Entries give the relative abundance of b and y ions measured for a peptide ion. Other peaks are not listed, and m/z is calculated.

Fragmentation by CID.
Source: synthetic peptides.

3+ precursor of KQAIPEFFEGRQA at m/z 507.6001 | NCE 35
218.114  2 [y2+]
269.671  1 [b5++]
280.643  6 [y5++]
328.198  2 [b3+]
334.192  3 [b6++]
354.177  56 [y6++]
374.215  8 [y3+]
407.727  36 [b7++]
427.711  19 [y7++]
431.236  92 [y4+]
441.282  53 [b4+]
481.261  44 [b8++]
538.335  2 [b5+]
540.759  25 [y9++]
545.782  100 [b9++]
560.279  69 [y5+]
574.293  5 [b10++]
597.301  2 [y10++]
632.820  1 [y11++]
652.343  14 [b11++]
667.377  30 [b6+]
696.849  2 [y12++]
707.347  28 [y6+]
716.373  49 [b12++]
814.446  40 [b7+]
854.416  3 [y7+]
961.514  7 [b8+]

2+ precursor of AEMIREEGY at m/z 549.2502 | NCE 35
182.081  26 [y1+]
201.087  36 [b2+]
239.103  42 [y2+]
327.148  2 [y5++]
332.127  29 [b3+]
368.145  4 [y3+]
430.203  4 [b7++]
445.212  19 [b4+]
449.210  50 [y7++]
458.713  41 [b8++]
497.188  7 [y4+]
513.732  5 [y8++]
601.313  19 [b5+]
653.289  70 [y5+]
730.355  16 [b6+]
766.373  52 [y6+]
859.398  75 [b7+]
897.413  100 [y7+]
916.419  48 [b8+]

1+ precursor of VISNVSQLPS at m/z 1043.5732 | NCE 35
513.303  1 [b5+]
728.394  16 [b7+]
831.421  2 [y8+]
841.478  100 [b8+]
938.531  11 [b9+]

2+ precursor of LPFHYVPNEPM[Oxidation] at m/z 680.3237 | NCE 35
263.106  32 [y2+]
392.149  1 [y3+]
495.271  1 [b4+]
506.192  1 [y4+]
549.274  1 [b9++]
575.255  10 [y9++]
597.801  5 [b10++]
603.244  87 [y5+]
623.782  4 [y10++]
658.335  6 [b5+]
702.313  6 [y6+]
757.403  100 [b6+]
854.456  2 [b7+]
968.499  7 [b8+]
1097.542  64 [b9+]